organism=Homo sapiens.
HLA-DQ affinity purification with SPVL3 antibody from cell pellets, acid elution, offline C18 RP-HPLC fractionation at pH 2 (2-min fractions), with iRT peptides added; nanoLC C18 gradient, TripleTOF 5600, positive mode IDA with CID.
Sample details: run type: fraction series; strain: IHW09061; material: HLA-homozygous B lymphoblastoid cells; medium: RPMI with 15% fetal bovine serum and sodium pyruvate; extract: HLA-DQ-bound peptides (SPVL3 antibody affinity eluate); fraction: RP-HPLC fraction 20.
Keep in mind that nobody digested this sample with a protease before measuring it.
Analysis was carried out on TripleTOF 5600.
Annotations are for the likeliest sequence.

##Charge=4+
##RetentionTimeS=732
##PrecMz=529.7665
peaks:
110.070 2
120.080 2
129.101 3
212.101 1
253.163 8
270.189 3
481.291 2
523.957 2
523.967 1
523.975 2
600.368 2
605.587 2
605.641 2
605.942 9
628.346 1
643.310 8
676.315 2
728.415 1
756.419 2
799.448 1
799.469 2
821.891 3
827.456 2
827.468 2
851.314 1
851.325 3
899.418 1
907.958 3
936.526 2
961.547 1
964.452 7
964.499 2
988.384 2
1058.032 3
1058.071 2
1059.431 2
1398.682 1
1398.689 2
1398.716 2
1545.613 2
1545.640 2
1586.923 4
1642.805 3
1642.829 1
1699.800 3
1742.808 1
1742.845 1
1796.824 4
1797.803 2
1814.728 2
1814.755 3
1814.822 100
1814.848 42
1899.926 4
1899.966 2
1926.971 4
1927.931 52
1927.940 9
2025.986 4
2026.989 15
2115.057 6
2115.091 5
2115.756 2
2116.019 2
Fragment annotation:
- 270.189: b2 +LR
- 481.291: b5 +PGG
- 628.346: b6 +F
- 756.419: b7 +Q
- 827.456: b8 +A
- 964.499: b9 +H
- 1398.716: b12 +YRD
- 1642.805: b14 +ED
- 821.891: b14^2+
- 1699.800: b15 +G
- 1814.822: b16 +D
- 1927.931: b17 +L
- 964.452: b17^2+
- 643.310: b17^3+
- 2026.989: b18 +V
- 676.315: b18^3+
- 253.163: b2-NH3
- 1796.824: b16-H2O
- 1797.803: b16-NH3
- 899.418: b16-NH3^2+
- 600.368: a6
- 728.415: a7
- 799.469: a8
- 936.526: a9
- 1899.926: a17
- 2116.019: parent
- 212.101: int(PGG)
- 110.070: H immonium
- 120.080: F immonium
Plausible peptides:
  LRPGGFQAHYRDEDGDLVA | 99%
Modifications: none
Formula: C92H138N28O30
Calculated monoisotopic mass: 2115.0134 Da
Mass error: +11.1 ppm
Intensity explained: 64%
Protein's organism: Homo sapiens
Residues whose order the peaks leave open: L1-R2, P3-G5, Y10-D12, E13-D14